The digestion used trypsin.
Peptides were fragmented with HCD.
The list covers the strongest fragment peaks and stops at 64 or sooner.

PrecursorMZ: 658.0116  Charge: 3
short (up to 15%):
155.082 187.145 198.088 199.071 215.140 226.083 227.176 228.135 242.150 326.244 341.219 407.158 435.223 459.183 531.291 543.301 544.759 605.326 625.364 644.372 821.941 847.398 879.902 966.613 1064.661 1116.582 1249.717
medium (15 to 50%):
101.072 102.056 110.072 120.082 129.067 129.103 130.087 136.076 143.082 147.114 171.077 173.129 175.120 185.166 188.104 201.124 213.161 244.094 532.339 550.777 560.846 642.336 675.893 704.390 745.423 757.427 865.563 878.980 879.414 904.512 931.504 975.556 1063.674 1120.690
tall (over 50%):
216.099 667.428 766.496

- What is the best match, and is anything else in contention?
  NTNEYTEGPTVVPRPGLK
Chance of being right: 99%

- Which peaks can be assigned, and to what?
    667.428 y6
  216.099 b2
  766.496 y7
  136.076 imm Y
  188.104 a2
  560.846 y11²⁺
  244.094 internal-NE
  1120.690 y11
  675.893 y13²⁺
  129.103 y1-H2O
  757.427 y14²⁺
  147.114 y1
  1063.674 y10
  878.980 y16²⁺
  532.339 y10²⁺
  865.563 y8
  130.087 y1-NH3
  102.056 imm E
  226.083 internal-NE-H2O
  155.082 internal-GP
  199.071 b2-NH3
  821.941 y15²⁺
  625.364 y12²⁺
  1249.717 y12
  459.183 b4
  407.158 internal-NEY
  966.613 y9
  198.088 b2-H2O
Probably co-isolated: SLGQWTIQQQK, charge 2, m/z 658.86; its peaks: b2 201.124, y4 531.291, y5 644.372, y6 745.423, y7 931.504, y9 1116.582